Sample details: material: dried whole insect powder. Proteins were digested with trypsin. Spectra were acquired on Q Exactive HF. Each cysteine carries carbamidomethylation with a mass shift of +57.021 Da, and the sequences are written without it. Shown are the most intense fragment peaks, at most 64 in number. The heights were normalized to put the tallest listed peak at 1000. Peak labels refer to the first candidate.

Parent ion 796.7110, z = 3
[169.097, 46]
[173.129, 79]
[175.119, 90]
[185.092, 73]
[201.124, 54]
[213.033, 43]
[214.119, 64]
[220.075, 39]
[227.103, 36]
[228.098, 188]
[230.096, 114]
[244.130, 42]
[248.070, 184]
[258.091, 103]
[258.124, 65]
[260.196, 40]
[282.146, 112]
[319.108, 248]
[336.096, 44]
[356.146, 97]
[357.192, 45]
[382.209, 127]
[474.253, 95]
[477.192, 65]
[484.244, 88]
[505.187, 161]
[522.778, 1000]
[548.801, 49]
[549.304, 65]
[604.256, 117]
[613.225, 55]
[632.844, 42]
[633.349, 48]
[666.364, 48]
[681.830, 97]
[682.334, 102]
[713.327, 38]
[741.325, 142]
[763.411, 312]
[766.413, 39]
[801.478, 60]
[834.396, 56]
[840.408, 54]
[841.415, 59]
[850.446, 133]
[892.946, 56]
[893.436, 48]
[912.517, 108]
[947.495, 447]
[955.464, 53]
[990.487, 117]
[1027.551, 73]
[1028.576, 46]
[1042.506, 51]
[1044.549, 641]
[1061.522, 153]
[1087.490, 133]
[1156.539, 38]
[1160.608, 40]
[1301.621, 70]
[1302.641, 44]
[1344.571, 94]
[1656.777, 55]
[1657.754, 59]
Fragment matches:
- 175.119: y1
- 185.092: internal PS
- 220.075: a2
- 227.103: internal PE
- 230.096: internal PC-CO
- 248.070: b2
- 258.091: internal PC
- 258.124: internal AW
- 282.146: internal PPS
- 319.108: b3
- 356.146: internal PEE
- 357.192: internal AWV
- 382.209: y7++
- 474.253: y9++
- 477.192: a4
- 484.244: internal KPEE
- 505.187: b4
- 522.778: y10++
- 604.256: b5
- 613.225: internal PEEPC
- 666.364: y6
- 763.411: y7
- 850.446: y8
- 947.495: y9
- 1044.549: y10
- 1087.490: b9
- 1344.571: b11
- 1656.777: y15
ID: SCAWVKPEEPCPPSPSGAYIR - almost certain
Molecular formula: C105H158N28O32S2
Precursor mass error: +3.1 ppm
Matched intensity: 66%
Backbone bonds with an ion: 12 of 20
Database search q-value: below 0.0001
Residues the ladder does not order: S1-C2, P7-E9, P10-C11, S16-I20